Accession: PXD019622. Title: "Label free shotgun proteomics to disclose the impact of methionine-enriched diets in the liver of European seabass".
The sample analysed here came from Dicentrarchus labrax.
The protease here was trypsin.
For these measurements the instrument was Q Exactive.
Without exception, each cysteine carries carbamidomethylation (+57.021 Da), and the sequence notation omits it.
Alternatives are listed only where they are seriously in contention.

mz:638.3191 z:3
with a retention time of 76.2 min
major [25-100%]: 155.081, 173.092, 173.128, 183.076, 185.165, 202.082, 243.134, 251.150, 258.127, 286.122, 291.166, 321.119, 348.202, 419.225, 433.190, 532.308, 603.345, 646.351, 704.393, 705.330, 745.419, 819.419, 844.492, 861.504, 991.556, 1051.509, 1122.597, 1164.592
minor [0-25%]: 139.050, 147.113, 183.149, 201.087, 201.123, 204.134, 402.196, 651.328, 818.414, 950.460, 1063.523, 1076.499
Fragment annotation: y_1 = 147.113, a_2 = 173.092, b_2-H2O = 183.076, b_2 = 201.087, int. SN = 202.082, y_2 = 204.134, int. IH = 251.150, y_3 = 291.166, int. PIH = 348.202, y_4-NH3 = 402.196, y_4 = 419.225, y_5 = 532.308, y_6 = 603.345, y_12++ = 651.328, y_7 = 704.393, y_8 = 819.419, y_9 = 950.460, y_10 = 1051.509, y_11 = 1164.592
Shortlist:
1. EASNPIHLTMDTALQSGK (99%)
Mods: none; Molecular formula: C80H133N23O29S; Matched intensity: 45%; Cleavages seen: 13 of 17; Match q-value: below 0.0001; From protein: Eukaryotic translation initiation factor 3 subunit F (EIF3F, A0A8C4EMY2); Residues: 202-219; Taxon: Dicentrarchus labrax; Stretches of unproven order: E1-A2, S3-I6